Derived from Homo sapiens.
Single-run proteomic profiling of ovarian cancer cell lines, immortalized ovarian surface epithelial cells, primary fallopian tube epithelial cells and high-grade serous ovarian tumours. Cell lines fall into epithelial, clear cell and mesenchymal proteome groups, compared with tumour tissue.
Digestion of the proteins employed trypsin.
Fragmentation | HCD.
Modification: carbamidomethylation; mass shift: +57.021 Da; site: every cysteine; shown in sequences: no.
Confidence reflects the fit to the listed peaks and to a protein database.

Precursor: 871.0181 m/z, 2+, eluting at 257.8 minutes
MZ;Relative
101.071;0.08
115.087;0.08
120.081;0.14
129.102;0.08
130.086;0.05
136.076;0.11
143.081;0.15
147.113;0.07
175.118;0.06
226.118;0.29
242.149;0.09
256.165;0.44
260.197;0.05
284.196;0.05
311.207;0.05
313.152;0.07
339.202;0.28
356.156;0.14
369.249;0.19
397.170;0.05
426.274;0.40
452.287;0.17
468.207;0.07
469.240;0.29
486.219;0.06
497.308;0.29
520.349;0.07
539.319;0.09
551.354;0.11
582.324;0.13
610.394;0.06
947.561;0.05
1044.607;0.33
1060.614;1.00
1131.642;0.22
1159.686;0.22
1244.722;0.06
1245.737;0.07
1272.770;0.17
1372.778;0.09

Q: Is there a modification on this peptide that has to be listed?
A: Yes, it carries carbamylation on the N-terminus.

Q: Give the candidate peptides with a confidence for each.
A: [Carbamyl]-VLIGALSPGLAADFLLK
Certainty: 99%

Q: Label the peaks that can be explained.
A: 256.17 (b2), 426.27 (b4), 1044.61 (y10), 497.31 (b5), 339.20 (int. PGLA), 1131.64 (y11), 369.25 (b3), 143.08 (b1), 120.08 (Imm-F), 1372.78 (y14), 242.15 (int. IGA), 115.09 (a1), 129.10 (y1-18), 147.11 (y1), 1245.74 (y12 13C), 520.35 (y4), 1244.72 (y12), 610.39 (b6), 130.09 (y1-17), 260.20 (y2), 284.20 (int. LIG), 947.56 (y9)

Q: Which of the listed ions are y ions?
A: y1, y2, y4, y9, y10, y11, y12 and y14.

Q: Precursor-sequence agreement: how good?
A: Theoretical m/z 871.0166; mass error +1.8 ppm.

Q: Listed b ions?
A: b1, b2, b3, b4, b5 and b6.

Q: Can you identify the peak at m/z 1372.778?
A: The m/z 1372.778 peak is y14, meaning the last 14 residues (GALSPGLAADFLLK), charge 1+.